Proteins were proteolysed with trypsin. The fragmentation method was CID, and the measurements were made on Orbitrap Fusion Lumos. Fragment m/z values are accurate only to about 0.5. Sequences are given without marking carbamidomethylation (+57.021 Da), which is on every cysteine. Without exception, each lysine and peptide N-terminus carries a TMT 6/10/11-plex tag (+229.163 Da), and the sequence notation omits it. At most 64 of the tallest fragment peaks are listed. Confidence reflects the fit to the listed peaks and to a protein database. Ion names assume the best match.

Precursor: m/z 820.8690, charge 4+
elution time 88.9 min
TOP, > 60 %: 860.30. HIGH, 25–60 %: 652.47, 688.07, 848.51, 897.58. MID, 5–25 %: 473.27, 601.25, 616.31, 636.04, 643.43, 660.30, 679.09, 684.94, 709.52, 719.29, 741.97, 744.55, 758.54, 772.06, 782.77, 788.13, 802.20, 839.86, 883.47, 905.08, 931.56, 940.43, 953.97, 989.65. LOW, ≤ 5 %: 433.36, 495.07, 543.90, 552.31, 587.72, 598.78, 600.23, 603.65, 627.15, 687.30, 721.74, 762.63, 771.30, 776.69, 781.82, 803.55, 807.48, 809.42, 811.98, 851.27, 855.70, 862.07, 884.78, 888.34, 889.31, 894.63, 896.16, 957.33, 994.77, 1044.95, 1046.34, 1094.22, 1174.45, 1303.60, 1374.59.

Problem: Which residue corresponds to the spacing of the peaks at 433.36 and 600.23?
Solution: The distance between the peaks is 166.87, which fits the residue mass of serine (S) with phosphorylation, 167.00.

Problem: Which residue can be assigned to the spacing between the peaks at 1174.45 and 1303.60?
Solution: Gap of 129.15 observed, consistent with residue mass 129.04 for glutamate (E).

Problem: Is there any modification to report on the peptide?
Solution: Yes, phosphorylation on S15 and phosphorylation on S19.

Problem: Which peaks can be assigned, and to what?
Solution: {"y2": 433.36, "y6-98(2+)": 552.31, "y3": 600.23, "b4": 616.31, "y7-98(2+)": 636.04, "b9(2+)": 652.47, "y7(2+)": 684.94, "b10(2+)": 688.07, "y8-98(2+)": 709.52, "b11(2+)": 744.55, "y8(2+)": 758.54, "b12(2+) or b5": 802.20, "y9(2+)": 839.86, "y10-98(2+)": 848.51, "b13(2+)": 883.47, "y10(2+)": 897.58, "y11-98(2+)": 905.08, "b6": 931.56, "y12-98(2+)": 940.43, "y11(2+)": 953.97, "y12(2+)": 989.65, "b7": 1046.34, "b8": 1174.45, "b9": 1303.60, "b10": 1374.59}

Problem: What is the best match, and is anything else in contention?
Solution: {"AEGEWEDQEALDYFS(ph)DKES(ph)GK": "99%"}

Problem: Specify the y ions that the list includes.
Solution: y2, y3, y7, y8, y9, y10, y11 and y12.

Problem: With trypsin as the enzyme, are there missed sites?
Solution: 1, on the C-terminal side of K17.

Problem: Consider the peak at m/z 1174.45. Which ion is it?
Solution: The annotation at m/z 1174.45 is b8, which stands for the first 8 residues (AEGEWEDQ), charge 1+.